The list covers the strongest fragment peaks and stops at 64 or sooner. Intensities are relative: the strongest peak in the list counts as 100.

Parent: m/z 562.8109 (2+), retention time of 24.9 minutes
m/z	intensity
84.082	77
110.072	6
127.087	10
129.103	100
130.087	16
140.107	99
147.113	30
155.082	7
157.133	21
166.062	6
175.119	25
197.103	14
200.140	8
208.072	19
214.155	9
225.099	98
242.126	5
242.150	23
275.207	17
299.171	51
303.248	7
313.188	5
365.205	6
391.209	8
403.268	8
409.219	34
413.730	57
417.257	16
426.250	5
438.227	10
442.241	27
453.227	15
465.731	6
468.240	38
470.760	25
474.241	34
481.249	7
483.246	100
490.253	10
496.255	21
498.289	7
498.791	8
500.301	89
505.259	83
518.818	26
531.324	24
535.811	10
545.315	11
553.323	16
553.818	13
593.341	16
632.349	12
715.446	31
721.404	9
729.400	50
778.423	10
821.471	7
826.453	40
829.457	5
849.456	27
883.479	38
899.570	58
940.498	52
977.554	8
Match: K[Propionyl]GGPPSQGGKR
Probability correct: 0.80
Other contenders: [Propionyl]-KGGPPSQGGKR 0.10
Positional isomers that this scan does not fully resolve.
Peak identities for the first candidate:
- Imm-K-NH3, 84.082
- a1, 157.133
- y1, 175.119
- a2, 214.155
- b2, 242.150
- b3, 299.171
- y7²⁺, 365.205
- y8²⁺, 413.730
- y4, 417.257
- y9²⁺, 442.241
- y5, 545.315
- y6, 632.349
- y7, 729.400
- y8, 826.453
- y9, 883.479
- y10, 940.498

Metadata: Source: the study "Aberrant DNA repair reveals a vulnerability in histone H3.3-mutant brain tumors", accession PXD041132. Material from Homo sapiens was analysed. Peptides were produced with trypsin as the protease. Precursors were fragmented using HCD; instrument: Q Exactive HF.